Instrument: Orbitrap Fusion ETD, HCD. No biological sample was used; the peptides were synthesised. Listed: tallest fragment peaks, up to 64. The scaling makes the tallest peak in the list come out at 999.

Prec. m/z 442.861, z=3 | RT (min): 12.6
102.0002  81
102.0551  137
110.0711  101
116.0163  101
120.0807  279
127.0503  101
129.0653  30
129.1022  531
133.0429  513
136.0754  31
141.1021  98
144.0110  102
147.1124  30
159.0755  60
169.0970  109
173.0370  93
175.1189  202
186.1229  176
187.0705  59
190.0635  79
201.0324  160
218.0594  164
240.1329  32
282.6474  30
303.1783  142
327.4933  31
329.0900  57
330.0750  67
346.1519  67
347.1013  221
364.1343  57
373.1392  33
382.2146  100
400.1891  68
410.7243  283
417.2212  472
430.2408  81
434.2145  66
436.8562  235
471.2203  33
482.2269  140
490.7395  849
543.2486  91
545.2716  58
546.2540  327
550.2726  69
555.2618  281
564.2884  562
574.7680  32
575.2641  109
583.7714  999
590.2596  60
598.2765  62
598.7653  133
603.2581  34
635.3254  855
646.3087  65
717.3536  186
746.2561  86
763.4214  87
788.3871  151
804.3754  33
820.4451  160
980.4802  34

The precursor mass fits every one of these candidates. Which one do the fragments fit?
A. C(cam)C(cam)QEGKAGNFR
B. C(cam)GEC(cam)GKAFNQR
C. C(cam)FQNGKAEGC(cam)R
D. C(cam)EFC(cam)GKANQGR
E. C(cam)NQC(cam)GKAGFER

Chosen: B (C(cam)GEC(cam)GKAFNQR). Count of matched b and y ions: 4 for A, 16 for B, 2 for C, 3 for D and 2 for E.

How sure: 99%
Assignments: 175.1189 -> y1 | 303.1783 -> y2 | 417.2212 -> y3 | 564.2884 -> y4 | 282.6474 -> y4^2+ | 635.3254 -> y5 | 763.4214 -> y6 | 382.2146 -> y6^2+ | 820.4451 -> y7 | 410.7243 -> y7^2+ | 980.4802 -> y8 | 490.7395 -> y8^2+ | 327.4933 -> y8^3+ | 555.2618 -> y9^2+ | 583.7714 -> y10^2+ | 218.0594 -> b2 | 347.1013 -> b3 | 482.2269 -> y8-NH3^2+ | 546.2540 -> y9-H2O^2+ | 574.7680 -> y10-H2O^2+ | 575.2641 -> y10-NH3^2+ | 329.0900 -> b3-H2O | 746.2561 -> b7-NH3 | 373.1392 -> b7-H2O^2+ | 133.0429 -> a1 | 190.0635 -> a2 | 436.8562 -> parent-H2O^3+ | 159.0755 -> internal-GE-CO | 186.1229 -> internal-GK | 187.0705 -> internal-GE | 346.1519 -> internal-C(cam)GK | 102.0551 -> Imm-E | 120.0807 -> Imm-F